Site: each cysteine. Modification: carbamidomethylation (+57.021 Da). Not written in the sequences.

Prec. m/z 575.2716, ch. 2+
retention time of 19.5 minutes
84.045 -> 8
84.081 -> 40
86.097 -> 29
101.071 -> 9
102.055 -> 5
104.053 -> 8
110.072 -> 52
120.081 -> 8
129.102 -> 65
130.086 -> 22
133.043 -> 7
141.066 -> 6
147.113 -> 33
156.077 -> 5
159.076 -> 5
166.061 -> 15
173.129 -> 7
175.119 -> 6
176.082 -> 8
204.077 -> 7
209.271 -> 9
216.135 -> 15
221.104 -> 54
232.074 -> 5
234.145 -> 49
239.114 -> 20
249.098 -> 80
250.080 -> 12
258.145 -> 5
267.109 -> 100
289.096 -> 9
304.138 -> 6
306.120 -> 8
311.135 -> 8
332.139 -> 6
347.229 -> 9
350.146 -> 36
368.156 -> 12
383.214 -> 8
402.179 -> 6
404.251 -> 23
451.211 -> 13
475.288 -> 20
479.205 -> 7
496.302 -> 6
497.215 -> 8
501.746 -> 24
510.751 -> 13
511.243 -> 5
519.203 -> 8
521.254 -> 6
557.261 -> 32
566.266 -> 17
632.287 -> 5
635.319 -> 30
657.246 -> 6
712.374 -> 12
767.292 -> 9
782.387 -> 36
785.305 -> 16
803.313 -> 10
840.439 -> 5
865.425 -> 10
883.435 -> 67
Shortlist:
* EHTFCAGLSK | 99%
Modified residues: only the fixed ones
Elemental formula: C49H76N14O16S
Monoisotopic mass: 1148.5284 Da
Precursor mass error: +0.2 ppm
Measured neutral mass: 1148.529 Da
Cleavage: one end was not made by the enzyme
Order not fixed by the main ion series: none
Annotated peaks:
147.113: y1
234.145: y2
347.229: y3
404.251: y4
475.288: y5
635.319: y6
782.387: y7
883.435: y8
510.751: y9^2
267.109: b2
368.156: b3
803.313: b7
129.102: y1-18
130.086: y1-17
216.135: y2-18
865.425: y8-18
501.746: y9-18^2
249.098: b2-18
350.146: b3-18
497.215: b4-18
657.246: b5-18
785.305: b7-18
102.055: a1
239.114: a2
566.266: prec-18^2
232.074: int. CA
258.145: int. GLS
289.096: int. CAG
402.179: int. CAGL
84.045: immonium E-18
84.081: immonium K-17
86.097: immonium L/I
110.072: immonium H
120.081: immonium F
133.043: immonium C(cam)

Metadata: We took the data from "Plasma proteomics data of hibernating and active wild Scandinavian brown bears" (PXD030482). Sample organism: Ursus arctos arctos. Conditions of this sample: material: blood plasma (EDTA); extract: 50K MWCO filter permeate. Enzyme used for proteolysis: trypsin. How were the spectra acquired? On Q Exactive HF, using HCD.